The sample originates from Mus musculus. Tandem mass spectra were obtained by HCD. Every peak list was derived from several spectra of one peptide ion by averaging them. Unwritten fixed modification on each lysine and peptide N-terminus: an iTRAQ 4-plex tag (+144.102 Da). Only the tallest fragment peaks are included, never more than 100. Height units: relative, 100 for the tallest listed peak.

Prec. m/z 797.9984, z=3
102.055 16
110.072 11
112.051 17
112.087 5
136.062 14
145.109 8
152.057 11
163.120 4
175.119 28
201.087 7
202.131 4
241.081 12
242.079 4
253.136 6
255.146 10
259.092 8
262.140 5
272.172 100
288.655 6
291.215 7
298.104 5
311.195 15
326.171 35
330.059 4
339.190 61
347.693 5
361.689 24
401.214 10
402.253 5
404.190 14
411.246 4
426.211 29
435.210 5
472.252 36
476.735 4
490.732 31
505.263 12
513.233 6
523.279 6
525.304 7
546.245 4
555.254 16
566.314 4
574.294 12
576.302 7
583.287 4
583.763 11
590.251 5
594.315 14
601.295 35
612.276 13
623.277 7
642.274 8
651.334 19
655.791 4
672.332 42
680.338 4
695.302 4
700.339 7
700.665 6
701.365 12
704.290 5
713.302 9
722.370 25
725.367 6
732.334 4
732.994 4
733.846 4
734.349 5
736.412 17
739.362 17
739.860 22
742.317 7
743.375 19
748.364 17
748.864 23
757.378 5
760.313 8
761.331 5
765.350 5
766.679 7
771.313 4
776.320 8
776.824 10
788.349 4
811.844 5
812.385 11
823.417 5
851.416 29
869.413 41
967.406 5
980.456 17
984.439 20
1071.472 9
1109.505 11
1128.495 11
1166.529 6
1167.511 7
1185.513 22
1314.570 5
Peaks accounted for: y2+ (272.172), b2+ (339.190), y6+ (672.332), y9-H3PO4+ (869.413), y4+ (472.252), b6++ (326.171), y5+ (601.295), b9++ (490.732), b8++ (426.211), b8+ (851.416), y1+ (175.119), b7+ (722.370), b7++ (361.689), y13-H3PO4+ (1185.513), y10-H3PO4+ (984.439), y7+ (743.375), b6+ (651.334), b9+ (980.456), Imm-E (102.055), b10++ (555.254), a2+ (311.195), b5+ (594.315), b12++ (612.276), int. EE-H2O (241.081), b4-H2O+ (505.263), Imm-H (110.072), b10+ (1109.505), y8-H3PO4+ (812.385), b11++ (583.763), y12-H3PO4+ (1128.495), y3+ (401.214), y2-NH3+ (255.146), b16-H3PO4++ isotope (776.824), b14++ (713.302), y11-H3PO4+ (1071.472), b16-H3PO4++ (776.320), tag ion (145.109), int. EE (259.092), int. AE (201.087), b5-H2O+ (576.302), b4-H2O++ (253.136), b11+ (1166.529), b5-H2O++ (288.655), int. PSAGAE (513.233), b4+ (523.279), y14-H3PO4+ (1314.570), b17-H3PO4++ (811.844), y9-H3PO4++ (435.210), Imm-R-NH3 (112.087), a8+ (823.417), b4++ (262.140), y5-H2O+ (583.287), b10-H2O++ (546.245), a5+ (566.314), b1+ (202.131), b13++ (655.791)
Peptide call: GHPSAGAEEEGGSDGS[+79.9663]AAEAEPR
Conf.: 0.99
Mods: phosphorylation on S16 | Elemental formula: C89[13C]3H143N29[15N]O43P | Explained intensity: 73% | Bond coverage: 20 of 22 | Order not shown by the fragments: P3-S4, G15-S16